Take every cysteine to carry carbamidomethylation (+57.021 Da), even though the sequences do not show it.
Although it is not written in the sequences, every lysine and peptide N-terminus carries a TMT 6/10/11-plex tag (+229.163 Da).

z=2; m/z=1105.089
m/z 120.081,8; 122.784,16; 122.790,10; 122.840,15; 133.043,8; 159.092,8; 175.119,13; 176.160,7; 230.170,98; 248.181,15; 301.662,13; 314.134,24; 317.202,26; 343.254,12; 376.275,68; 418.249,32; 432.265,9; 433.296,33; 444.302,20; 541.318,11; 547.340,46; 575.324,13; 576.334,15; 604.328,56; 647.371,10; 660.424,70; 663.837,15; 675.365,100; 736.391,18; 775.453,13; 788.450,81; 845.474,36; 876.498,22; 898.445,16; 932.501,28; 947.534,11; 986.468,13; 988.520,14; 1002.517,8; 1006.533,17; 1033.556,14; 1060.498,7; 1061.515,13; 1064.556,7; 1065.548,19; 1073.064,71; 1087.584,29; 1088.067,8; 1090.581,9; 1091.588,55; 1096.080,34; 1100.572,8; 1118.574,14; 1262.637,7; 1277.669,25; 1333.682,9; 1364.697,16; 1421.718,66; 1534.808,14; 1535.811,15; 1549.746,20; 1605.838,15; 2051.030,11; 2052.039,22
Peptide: STWAIGSWGSATDINGK (firm)
Modified residues: only the fixed ones; Elemental formula: C93[13C]8H155N23[15N]2O30; Monoisotopic mass: 2208.1581 Da; Intensity explained: 68%; Cleavages seen: 15 of 16; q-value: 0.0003; From protein: Membrane protein insertase YidC (yidC, A0A6P1ZLU5); Measured neutral mass: 2208.163 Da
What each peak is: 159.09 = imm W | 230.17 = whole tag | 317.20 = b1 | 376.28 = y1 | 418.25 = b2 | 433.30 = y2 | 547.34 = y3 | 576.33 = a3 | 604.33 = b3 | 647.37 = a4 | 660.42 = y4 | 675.37 = b4 | 775.45 = y5 | 788.45 = b5 | 845.47 = b6 | 876.50 = y6 | 932.50 = b7 | 947.53 = y7 | 1090.58 = a8 | 1091.59 = y9 | 1096.08 = parent-18^2 | 1100.57 = b8-18 | 1118.57 = b8 | 1262.64 = b10 | 1277.67 = y10 | 1333.68 = b11 | 1364.70 = y11 | 1421.72 = y12 | 1534.81 = y13 | 1535.81 = y13 M+1 | 1549.75 = b13 | 1605.84 = y14

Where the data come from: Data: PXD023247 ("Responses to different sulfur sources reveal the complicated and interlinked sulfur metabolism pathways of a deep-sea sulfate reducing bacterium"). The sample material stems from Oceanidesulfovibrio marinus. Conditions of this sample: run type: fraction series; strain: CS1; material: cells. The protein sample was treated with trypsin for digestion. Fragmentation: HCD; instrument: Q Exactive Plus.